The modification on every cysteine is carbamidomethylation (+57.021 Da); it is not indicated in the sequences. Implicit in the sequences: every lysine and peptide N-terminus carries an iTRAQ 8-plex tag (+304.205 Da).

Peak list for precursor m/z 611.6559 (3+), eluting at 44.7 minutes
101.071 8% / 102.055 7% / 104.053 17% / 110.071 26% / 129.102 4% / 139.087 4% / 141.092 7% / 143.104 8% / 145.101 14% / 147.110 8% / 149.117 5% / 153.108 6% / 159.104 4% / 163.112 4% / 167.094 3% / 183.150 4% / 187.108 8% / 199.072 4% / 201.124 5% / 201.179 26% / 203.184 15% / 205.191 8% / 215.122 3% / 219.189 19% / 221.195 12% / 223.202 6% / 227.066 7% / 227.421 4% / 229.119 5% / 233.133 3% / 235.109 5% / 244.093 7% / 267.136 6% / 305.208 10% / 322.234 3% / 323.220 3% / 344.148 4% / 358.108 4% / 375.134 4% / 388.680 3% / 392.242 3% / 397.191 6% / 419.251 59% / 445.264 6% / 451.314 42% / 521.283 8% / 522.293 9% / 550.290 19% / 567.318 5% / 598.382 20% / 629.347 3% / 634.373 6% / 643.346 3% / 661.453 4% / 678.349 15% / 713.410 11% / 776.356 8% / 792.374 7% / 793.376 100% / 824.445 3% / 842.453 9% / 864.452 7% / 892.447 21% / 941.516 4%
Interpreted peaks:
451.314 → y1
598.382 → y2
713.410 → y3
842.453 → y4
941.516 → y5
419.251 → b1
550.290 → b2
678.349 → b3
793.376 → b4
892.447 → b5
824.445 → y4-18
776.356 → b4-17
522.293 → a2
864.452 → a5
201.124 → VE-28 internal
229.119 → VE internal
101.071 → imm. Q
102.055 → imm. E
104.053 → imm. M
305.208 → whole tag
Top hit: NMQDVVEDFK
Conf.: confident
Other possibilities: n/a
Calculated mass: 1831.9600 Da
Mass error: -7.7 ppm
Intensity explained: 56%
Cleavages seen: 9 of 9
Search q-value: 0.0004

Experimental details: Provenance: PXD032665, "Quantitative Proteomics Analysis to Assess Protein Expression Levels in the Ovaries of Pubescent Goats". Origin (species): Capra hircus. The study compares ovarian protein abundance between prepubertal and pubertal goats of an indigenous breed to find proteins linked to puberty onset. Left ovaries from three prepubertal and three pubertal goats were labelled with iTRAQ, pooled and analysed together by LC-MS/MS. Proteins were subjected to digestion with trypsin. Which instrument? Q Exactive HF.